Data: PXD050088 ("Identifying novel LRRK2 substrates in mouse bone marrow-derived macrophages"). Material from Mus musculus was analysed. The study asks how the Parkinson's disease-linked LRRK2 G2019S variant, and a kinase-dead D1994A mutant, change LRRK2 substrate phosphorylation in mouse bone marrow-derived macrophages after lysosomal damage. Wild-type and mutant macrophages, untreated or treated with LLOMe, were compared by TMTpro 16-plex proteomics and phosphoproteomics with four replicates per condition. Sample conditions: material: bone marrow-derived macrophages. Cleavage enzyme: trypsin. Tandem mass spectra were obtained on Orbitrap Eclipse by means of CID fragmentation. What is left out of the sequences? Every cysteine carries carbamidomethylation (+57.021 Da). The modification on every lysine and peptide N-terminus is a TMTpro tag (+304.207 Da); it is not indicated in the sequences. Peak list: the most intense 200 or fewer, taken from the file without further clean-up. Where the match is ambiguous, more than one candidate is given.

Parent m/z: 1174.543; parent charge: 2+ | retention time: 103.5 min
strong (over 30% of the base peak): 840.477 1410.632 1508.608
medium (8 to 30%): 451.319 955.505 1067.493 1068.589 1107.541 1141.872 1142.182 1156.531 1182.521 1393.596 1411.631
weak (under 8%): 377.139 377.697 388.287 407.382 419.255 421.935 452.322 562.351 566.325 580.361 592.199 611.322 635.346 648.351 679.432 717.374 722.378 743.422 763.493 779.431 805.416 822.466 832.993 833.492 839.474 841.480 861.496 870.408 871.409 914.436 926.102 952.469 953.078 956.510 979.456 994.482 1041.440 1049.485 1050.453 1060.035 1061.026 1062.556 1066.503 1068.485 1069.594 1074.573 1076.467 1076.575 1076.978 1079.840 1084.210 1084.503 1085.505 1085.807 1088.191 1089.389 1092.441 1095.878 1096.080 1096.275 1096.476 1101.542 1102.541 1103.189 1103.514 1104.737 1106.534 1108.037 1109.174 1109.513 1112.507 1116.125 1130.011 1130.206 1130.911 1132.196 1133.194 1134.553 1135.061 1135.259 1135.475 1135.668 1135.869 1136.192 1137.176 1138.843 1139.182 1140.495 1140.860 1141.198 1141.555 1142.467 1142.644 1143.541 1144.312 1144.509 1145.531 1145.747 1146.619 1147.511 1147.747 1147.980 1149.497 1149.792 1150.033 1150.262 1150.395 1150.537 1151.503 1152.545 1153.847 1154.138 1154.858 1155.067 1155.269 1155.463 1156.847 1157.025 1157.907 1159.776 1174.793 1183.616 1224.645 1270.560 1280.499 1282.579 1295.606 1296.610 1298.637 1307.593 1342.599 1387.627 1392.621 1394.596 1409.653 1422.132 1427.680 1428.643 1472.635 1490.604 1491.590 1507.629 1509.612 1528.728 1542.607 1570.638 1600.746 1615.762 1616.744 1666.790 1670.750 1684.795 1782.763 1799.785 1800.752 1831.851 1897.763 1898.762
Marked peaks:
mz,ion
451.319,y1
580.361,y2
743.422,y3
840.477,y4
955.505,y5
1068.589,y6
1183.616,y7
1298.637,y8
1427.680,y9
1528.728,y10
1615.762,y11
1782.763,y12
419.255,b1
566.325,b2
1050.453,b6
1280.499,b8
1508.608,b10
1897.763,b13
562.351,y2-H2O
822.466,y4-H2O
1684.795,y12-H3PO4
1831.851,y13-H3PO4
635.346,b3-H3PO4
722.378,b4-H3PO4
952.469,b6-H3PO4
1067.493,b7-H3PO4
1182.521,b8-H3PO4
1295.606,b9-H3PO4
1410.632,b10-H3PO4
1490.604,b10-H2O
1670.750,b12-H3PO4
1799.785,b13-H3PO4
452.322,y1 13C
841.480,y4 13C
956.510,y5 13C
1069.594,y6 13C
1296.610,b9-H3PO4 13C
1411.631,b10-H3PO4 13C
1509.612,b10 13C
1898.762,b13 13C
Candidates, best first:
#1 NFS(+79.97)STEDDIDPYEK (confidence 95%)
Mods: phosphorylation on S3 | Formula: C87[13C]14H153N18[15N]4O39P | Share of listed intensity explained: 60% | Backbone bonds with an ion: 13 of 13 | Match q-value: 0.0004 | Protein match: AT-rich interactive domain-containing protein 4A (Arid4a, F8VPQ2) | Location: 841-854 | Taxon: Mus musculus | Neutral mass: 2347.071 Da